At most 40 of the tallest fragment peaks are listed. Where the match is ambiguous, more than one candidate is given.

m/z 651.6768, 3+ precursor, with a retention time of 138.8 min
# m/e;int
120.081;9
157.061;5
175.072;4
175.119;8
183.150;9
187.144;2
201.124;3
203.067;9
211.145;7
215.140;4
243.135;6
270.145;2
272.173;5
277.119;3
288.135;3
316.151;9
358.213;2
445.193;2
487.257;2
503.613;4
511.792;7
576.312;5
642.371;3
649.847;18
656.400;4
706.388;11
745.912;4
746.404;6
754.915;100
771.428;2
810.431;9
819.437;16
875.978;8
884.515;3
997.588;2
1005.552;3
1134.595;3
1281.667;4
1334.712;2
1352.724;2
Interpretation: SN(+0.98)LEPLFESYITNLRR (very high)
Molecular formula: C87H137N23O28 | Calculated mass: 1952.0003 Da | Share of listed intensity explained: 88% | Bonds covered: 8 of 15 | Protein match: Keratin, type II cuticular Hb4 (KRT84, Q9NSB2) | Location: 208-223 | Organism: Homo sapiens | Neutral mass: 1952.009 Da
Peaks accounted for: 120.081 [F immonium]; 175.072 [a2]; 175.119 [y1]; 183.150 [PL-CO internal]; 187.144 [IT-CO internal]; 203.067 [b2]; 211.145 [PL internal]; 215.140 [IT internal]; 243.135 [LE internal]; 277.119 [FE internal]; 316.151 [b3]; 358.213 [PLF internal]; 445.193 [b4]; 487.257 [EPLF internal]; 511.792 [y8++]; 576.312 [y9++]; 642.371 [y5-NH3]; 649.847 [y10++]; 706.388 [y11++]; 745.912 [y12-H2O++]; 746.404 [y12-NH3++]; 754.915 [y12++]; 810.431 [y13-H2O++]; 819.437 [y13++]; 875.978 [y14++]; 1005.552 [y8-NH3]; 1134.595 [y9-NH3]; 1281.667 [y10-NH3]

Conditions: Source species: Homo sapiens. Sample conditions: material: stimulated saliva; extract: LysC and trypsin digest; method: nano-LC C18 reversed phase, Q Exactive HF, top12 DDA HCD. Cleavage enzyme: trypsin. Ions fragmented via HCD.